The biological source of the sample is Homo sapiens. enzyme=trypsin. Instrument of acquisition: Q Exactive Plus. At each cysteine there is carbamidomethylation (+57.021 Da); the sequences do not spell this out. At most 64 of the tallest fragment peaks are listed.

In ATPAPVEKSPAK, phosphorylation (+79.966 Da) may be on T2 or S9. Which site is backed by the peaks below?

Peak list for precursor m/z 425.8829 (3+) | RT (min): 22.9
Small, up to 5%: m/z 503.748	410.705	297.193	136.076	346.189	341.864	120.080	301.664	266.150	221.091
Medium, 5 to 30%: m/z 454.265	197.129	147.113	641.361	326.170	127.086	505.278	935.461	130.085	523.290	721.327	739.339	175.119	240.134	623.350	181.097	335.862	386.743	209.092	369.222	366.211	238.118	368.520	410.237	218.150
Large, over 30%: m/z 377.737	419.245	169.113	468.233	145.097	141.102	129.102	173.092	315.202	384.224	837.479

What is seen for b2 at 173.092, y8²⁺ at 468.233 and y8 at 935.461 fits S9 and does not fit T2. It is on S9, making the peptide ATPAPVEKS[+79.9663]PAK.

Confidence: secure, 99%
Marked peaks: y8-H3PO4²⁺ at 419.25, y8²⁺ at 468.23, a2 at 145.10, y1-H2O at 129.10, b2 at 173.09, y3 at 315.20, y4-H3PO4 at 384.22, y8-H3PO4 at 837.48, PVEK internal at 454.27, PV internal at 197.13, y1 at 147.11, y6-H3PO4 at 641.36, PVE internal at 326.17, y8 at 935.46, y1-NH3 at 130.09, y6-H2O at 721.33, y6 at 739.34, y10³⁺ at 368.52, y2 at 218.15, y9²⁺ at 503.75, y7-H2O²⁺ at 410.71, y3-H2O at 297.19, PAP internal at 266.15